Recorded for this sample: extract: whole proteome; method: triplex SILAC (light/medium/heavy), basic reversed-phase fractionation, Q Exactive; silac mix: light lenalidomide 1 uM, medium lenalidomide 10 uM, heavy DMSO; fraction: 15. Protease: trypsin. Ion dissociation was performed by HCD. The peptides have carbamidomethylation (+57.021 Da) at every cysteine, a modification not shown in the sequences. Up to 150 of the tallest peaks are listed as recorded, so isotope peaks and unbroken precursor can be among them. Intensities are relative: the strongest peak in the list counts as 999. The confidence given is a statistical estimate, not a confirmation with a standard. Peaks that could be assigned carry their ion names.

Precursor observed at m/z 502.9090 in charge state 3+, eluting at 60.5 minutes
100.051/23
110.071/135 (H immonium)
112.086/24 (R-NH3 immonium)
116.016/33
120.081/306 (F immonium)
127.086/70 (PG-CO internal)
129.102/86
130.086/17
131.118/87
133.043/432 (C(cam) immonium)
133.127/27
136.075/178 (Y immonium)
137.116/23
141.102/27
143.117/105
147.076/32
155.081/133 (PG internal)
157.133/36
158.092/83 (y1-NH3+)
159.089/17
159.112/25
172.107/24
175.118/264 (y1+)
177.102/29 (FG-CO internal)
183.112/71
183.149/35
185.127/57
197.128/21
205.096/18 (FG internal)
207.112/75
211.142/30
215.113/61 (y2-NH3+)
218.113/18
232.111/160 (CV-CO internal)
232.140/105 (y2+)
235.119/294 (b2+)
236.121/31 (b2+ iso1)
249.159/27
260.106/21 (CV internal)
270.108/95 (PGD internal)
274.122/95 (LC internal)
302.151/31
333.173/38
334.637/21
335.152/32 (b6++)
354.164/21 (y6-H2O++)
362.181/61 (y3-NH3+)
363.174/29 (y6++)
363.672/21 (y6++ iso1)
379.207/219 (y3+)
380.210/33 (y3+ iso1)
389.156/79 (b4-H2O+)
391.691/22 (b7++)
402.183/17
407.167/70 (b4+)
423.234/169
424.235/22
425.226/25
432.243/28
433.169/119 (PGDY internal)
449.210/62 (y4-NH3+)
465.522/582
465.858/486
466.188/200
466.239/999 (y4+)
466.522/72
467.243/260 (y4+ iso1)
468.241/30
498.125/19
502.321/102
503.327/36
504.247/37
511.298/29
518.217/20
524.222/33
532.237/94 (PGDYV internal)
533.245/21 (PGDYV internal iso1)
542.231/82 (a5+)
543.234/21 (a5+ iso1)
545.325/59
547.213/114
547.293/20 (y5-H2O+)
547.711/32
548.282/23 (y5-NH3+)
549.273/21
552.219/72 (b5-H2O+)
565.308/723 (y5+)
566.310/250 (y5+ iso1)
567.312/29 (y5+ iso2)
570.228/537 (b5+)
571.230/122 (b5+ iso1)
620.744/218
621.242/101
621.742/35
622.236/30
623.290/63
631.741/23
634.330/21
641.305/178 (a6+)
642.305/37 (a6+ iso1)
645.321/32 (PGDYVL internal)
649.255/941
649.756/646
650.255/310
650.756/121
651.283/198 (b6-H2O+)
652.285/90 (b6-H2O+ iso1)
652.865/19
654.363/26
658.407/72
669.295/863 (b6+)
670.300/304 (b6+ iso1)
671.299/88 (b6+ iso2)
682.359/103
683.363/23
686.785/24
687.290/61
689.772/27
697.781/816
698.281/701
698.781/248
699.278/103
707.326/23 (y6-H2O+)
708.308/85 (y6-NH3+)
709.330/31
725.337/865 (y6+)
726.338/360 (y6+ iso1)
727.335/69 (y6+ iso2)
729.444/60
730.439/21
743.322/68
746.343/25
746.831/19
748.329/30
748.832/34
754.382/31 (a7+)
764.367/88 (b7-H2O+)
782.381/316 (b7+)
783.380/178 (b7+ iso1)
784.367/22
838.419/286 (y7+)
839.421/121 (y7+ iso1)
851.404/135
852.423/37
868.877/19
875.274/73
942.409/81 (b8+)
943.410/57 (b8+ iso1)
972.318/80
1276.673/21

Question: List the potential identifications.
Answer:
#1 HPGDYVLCVSFGR (99%)

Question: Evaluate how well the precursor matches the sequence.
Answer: From the calculated m/z, 502.9101, an error of -2.2 ppm follows.